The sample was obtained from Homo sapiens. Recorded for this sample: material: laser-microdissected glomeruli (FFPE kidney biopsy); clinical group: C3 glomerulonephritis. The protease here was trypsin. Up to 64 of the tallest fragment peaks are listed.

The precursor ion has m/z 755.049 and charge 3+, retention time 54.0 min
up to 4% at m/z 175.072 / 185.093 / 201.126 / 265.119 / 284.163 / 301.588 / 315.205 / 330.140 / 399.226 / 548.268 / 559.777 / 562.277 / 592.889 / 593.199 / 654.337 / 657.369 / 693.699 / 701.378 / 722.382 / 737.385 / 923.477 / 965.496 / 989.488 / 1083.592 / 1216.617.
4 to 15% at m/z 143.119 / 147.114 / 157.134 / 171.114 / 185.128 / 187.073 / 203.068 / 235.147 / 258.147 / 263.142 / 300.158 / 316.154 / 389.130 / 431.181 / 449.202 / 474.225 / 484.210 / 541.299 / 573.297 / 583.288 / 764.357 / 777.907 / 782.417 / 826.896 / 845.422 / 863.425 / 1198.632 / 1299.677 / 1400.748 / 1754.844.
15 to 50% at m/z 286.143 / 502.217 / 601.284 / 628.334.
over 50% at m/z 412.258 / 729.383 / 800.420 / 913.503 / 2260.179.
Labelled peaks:
147.114,y1 +K
315.205,y3 +PA
412.258,y4 +P
541.299,y5 +E
628.334,y6 +S
729.383,y7 +T
800.420,y8 +A
913.503,y9 +I
1198.632,y12 +N(+0.98)GI
1299.677,y13 +T
1400.748,y14 +T
203.068,b2 +SD
316.154,b3 +I
431.181,b4 +D
502.217,b5 +A
601.284,b6 +V
764.357,b7 +Y
863.425,b8 +V
201.126,y2-NH3
782.417,y8-H2O
965.496,y19-H2O²⁺
484.210,b5-H2O
845.422,b8-H2O
175.072,a2
474.225,a5
143.119,AV-CO internal
157.134,IA-CO internal
171.114,AV internal
185.128,IA internal
187.073,DA internal
235.147,VY-CO internal
263.142,VY internal
286.143,DAV internal
300.158,IDA internal
399.226,IDAV internal
ID: SDIDAVYVTTN(+0.98)GIIATSEPPAK (prob. 95%)
Mods: deamidation on N11
Elemental formula: C99H159N23O37
Monoisotopic mass: 2262.1267 Da
Protein match: Nidogen-1 (NID1, P14543)
Protein positions: 69-90
Order not shown by the fragments: S1-D2, N11-I13, P20-A21